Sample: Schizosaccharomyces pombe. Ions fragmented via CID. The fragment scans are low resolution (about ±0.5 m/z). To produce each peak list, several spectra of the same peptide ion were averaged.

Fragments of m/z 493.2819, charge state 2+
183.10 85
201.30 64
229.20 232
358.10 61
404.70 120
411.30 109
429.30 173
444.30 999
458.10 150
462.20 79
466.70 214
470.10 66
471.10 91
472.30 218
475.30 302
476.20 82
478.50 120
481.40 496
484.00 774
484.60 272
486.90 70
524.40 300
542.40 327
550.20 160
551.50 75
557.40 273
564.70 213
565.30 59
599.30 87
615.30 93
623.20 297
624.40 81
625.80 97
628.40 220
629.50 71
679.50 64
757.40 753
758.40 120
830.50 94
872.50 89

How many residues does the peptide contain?
Peptide length = 9 residues.

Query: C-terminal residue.
K, that is, lysine.

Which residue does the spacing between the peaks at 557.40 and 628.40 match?
gap=71.00; residue=alanine (A); residue mass=71.04

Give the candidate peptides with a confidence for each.
LDEAIPSLK (confidence 0.99)

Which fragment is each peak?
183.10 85 unknown
201.30 64 a(2)
229.20 232 b(2)
358.10 61 b(3)
404.70 120 unknown
411.30 109 b(4)-H2O
429.30 173 b(4)
444.30 999 y(4)
458.10 150 unknown
462.20 79 unknown
466.70 214 unknown
470.10 66 unknown
471.10 91 unknown
472.30 218 unknown
475.30 302 unknown
476.20 82 unknown
478.50 120 unknown
481.40 496 unknown
484.00 774 precursor-H2O++
484.60 272 unknown
486.90 70 unknown
524.40 300 b(5)-H2O
542.40 327 b(5)
550.20 160 unknown
551.50 75 unknown
557.40 273 y(5)
564.70 213 unknown
565.30 59 unknown
599.30 87 unknown
615.30 93 unknown
623.20 297 unknown
624.40 81 unknown
625.80 97 unknown
628.40 220 y(6)
629.50 71 y(6) iso1
679.50 64 unknown
757.40 753 y(7)
758.40 120 y(7) iso1
830.50 94 unknown
872.50 89 y(8)